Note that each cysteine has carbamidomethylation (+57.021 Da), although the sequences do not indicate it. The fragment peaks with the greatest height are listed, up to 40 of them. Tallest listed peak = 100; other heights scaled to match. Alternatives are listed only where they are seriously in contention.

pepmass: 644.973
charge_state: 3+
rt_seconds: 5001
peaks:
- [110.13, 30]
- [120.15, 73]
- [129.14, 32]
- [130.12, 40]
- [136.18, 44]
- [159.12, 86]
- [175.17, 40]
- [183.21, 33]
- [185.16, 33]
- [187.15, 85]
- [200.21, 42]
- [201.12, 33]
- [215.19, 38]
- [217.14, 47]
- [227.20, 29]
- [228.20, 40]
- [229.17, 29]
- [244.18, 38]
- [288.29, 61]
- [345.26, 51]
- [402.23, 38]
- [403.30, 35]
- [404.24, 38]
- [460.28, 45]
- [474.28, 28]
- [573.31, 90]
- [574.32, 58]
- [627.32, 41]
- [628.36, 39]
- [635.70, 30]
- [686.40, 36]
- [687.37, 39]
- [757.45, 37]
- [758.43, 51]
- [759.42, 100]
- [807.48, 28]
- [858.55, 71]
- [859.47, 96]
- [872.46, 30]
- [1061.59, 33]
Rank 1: DVCENPASSTLWLDIGR
ID confidence: 99%
Modified residues: only the fixed ones; Calculated monoisotopic mass: 1931.9047 Da; Matched intensity: 30%; Bonds covered: 7 of 16; Observed mass: 1931.897 Da; Order not fixed by the main ion series: D1-V2, C3-T10, I15-G16
Interpreted peaks:
| m/z | ion |
|---|---|
| 175.17 | y1 |
| 345.26 | y3 |
| 460.28 | y4 |
| 573.31 | y5 |
| 759.42 | y6 |
| 872.46 | y7 |
| 215.19 | b2 |
| 187.15 | a2 |
| 159.12 | imm. W |

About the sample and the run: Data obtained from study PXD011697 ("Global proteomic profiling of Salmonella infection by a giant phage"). The sample derives from Salmonella phage SPN3US. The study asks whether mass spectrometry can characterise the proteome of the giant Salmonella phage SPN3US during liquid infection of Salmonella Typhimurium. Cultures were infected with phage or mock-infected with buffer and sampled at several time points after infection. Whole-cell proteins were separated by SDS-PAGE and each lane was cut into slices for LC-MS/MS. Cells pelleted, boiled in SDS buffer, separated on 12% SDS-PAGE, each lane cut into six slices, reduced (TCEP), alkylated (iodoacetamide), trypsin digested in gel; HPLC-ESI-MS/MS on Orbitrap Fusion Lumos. Sample conditions: material: cells; medium: M9CA medium with glucose. Digestion of the proteins employed trypsin. The measurements were made on Orbitrap Fusion Lumos. Fragments were measured at unit resolution, so match them within 0.5 m/z.